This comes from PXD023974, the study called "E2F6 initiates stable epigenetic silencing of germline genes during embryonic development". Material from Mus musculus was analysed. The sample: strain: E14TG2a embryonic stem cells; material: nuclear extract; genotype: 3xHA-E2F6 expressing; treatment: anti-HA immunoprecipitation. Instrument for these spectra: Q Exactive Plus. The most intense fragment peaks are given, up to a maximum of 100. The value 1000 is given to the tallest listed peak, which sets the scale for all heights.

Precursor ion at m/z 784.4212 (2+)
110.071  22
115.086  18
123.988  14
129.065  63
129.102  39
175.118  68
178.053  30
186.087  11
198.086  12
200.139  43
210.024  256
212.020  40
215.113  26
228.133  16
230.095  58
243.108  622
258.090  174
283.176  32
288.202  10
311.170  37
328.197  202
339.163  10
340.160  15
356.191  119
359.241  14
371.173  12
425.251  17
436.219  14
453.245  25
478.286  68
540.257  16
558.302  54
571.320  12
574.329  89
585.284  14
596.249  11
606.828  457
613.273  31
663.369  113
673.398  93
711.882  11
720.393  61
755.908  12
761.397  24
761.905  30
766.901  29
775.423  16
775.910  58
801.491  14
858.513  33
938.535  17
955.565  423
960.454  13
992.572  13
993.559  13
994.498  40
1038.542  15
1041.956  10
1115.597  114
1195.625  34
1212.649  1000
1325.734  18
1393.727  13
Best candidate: GANLPC[Carbamidomethyl]PGKVGSAALR (99%)
Mods: carbamidomethylation on C6
Error: -1.4 ppm
Backbone bonds with an ion: 13 of 15
Measured neutral mass: 1566.828 Da
Residues the ladder does not order: G11-A13
Fragment assignments: y1 +R (175.118), y2 +L (288.202), y3 +A (359.241), y6 +GSA (574.329), y7 +V (673.398), y8 +K (801.491), y9 +G (858.513), y10 +P (955.565), y10 2+ (478.286), y11 +C[Carbamidomethyl] (1115.597), y11 2+ (558.302), y12 +P (1212.649), y12 2+ (606.828), y13 +L (1325.734), y13 2+ (663.369), y14 2+ +N (720.393), y15 2+ +A (755.908), b2 +GA (129.065), b3 +N (243.108), b4 +L (356.191), b5 +P (453.245), b6 +C[Carbamidomethyl] (613.273), b15 (1393.727), y10-NH3 (938.535), y12-NH3 (1195.625), y14-NH3 2+ (711.882), b4-NH3 (339.163), b5-NH3 (436.219), b6-NH3 (596.249), a3 (215.113), a4 (328.197), a5 (425.251), a6 (585.284), prec-NH3 2+ (775.910), internal AN (186.087), internal NL-CO (200.139), internal NL (228.133), internal PC[Carbamidomethyl]-CO (230.095), internal PC[Carbamidomethyl] (258.090), internal PGK (283.176), internal LPC[Carbamidomethyl] (371.173), internal PC[Carbamidomethyl]PGK (540.257)